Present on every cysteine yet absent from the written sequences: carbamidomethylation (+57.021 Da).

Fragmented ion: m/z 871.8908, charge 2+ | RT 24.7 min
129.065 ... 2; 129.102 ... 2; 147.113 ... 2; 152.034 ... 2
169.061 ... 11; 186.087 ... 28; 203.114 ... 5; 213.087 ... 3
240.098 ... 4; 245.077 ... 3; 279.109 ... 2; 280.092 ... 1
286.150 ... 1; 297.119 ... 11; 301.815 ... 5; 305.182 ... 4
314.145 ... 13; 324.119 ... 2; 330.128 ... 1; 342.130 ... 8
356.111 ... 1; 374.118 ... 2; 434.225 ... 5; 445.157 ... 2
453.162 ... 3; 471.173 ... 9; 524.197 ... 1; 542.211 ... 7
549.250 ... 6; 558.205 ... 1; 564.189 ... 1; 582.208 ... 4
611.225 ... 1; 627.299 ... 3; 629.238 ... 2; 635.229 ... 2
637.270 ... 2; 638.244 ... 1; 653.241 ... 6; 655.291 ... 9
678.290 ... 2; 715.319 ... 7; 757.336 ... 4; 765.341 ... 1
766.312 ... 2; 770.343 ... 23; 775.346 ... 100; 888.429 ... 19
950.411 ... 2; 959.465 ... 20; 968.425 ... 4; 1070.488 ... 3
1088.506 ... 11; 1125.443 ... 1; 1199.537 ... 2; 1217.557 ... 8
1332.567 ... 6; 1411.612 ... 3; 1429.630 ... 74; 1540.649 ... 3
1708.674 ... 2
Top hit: GQQPDEEALPEDESAK, probability 0.99
Formula: C71H111N19O32
Explained intensity: 89%
Backbone bonds with an ion: 13 of 15
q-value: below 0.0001
Protein's organism: Sordaria macrospora
Order not fixed by the main ion series: G1-Q2, S14-A15
Labelled peaks: y1-H2O+ = 129.102; y1+ = 147.113; b2-NH3+ = 169.061; b2+ = 186.087; internal-PD = 213.087; internal-DE = 245.077; a3+ = 286.150; b3-NH3+ = 297.119; y3+ = 305.182; b3+ = 314.145; internal-PDE-H2O = 324.119; internal-EEA = 330.128; internal-PDE = 342.130; internal-DEE-H2O = 356.111; internal-DEE = 374.118; y4+ = 434.225; internal-DEEA = 445.157; internal-PDEE = 471.173; internal-PDEEA = 542.211; y5+ = 549.250; internal-PEDES = 558.205; internal-PEDESA = 629.238; b6-NH3+ = 638.244; internal-PDEEAL = 655.291; y6+ = 678.290; y13++ = 715.319; y7-H2O+ = 757.336; y14-H2O++ = 770.343; y7+ = 775.346; y8+ = 888.429; b9-H2O+ = 950.411; y9+ = 959.465; b9+ = 968.425; y10-H2O+ = 1070.488; y10+ = 1088.506; y11-H2O+ = 1199.537; y11+ = 1217.557; y12+ = 1332.567; y13-H2O+ = 1411.612; y13+ = 1429.630; y14-NH3+ = 1540.649

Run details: organism=Sordaria macrospora. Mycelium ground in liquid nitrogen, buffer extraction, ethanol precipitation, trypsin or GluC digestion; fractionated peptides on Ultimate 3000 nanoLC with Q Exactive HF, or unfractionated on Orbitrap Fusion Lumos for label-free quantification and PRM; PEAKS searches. Sample details: strain: R19027 (wild type); genotype: wild type; genome: PRJNA391581; material: mycelium; time: 7 days; medium: BMM liquid medium; method: trypsin digestion, pH 8. The sample was digested using trypsin.